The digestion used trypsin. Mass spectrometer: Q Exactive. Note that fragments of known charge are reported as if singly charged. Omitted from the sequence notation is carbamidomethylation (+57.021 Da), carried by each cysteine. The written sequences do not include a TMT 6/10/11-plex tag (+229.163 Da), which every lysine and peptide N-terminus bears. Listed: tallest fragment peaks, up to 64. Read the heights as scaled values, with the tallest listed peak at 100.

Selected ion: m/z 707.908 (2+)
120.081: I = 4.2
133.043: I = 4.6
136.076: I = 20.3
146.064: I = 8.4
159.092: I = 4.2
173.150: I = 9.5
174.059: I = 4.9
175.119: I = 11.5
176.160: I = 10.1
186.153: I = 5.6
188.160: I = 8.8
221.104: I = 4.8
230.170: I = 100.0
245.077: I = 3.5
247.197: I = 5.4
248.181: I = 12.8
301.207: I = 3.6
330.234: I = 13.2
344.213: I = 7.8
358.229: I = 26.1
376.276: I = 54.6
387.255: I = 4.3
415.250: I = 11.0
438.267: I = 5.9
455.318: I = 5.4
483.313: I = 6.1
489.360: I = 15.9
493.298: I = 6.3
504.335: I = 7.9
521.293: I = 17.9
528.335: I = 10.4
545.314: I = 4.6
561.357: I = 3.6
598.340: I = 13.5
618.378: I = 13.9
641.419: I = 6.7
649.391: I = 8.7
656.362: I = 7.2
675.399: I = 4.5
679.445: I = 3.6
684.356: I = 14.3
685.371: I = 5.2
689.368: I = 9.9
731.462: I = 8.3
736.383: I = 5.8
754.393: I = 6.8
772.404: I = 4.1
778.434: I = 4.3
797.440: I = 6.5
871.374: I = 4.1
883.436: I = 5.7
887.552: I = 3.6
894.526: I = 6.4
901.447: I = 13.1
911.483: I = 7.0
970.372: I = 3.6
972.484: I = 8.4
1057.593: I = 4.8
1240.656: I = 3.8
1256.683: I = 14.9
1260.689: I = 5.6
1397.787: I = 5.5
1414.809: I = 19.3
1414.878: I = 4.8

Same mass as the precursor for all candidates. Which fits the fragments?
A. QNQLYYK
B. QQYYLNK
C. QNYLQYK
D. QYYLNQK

The answer is D.

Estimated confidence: confident
Annotation: 136.076 = immonium Y | 230.170 = cleaved tag | 330.234 = a(1) | 358.229 = b(1) | 376.276 = y(1) | 493.298 = a(2) | 504.335 = y(2) | 521.293 = b(2) | 618.378 = y(3) | 656.362 = a(3) | 684.356 = b(3) | 731.462 = y(4) | 797.440 = b(4) | 894.526 = y(5) | 911.483 = b(5) | 1057.593 = y(6) | 1414.809 = precursor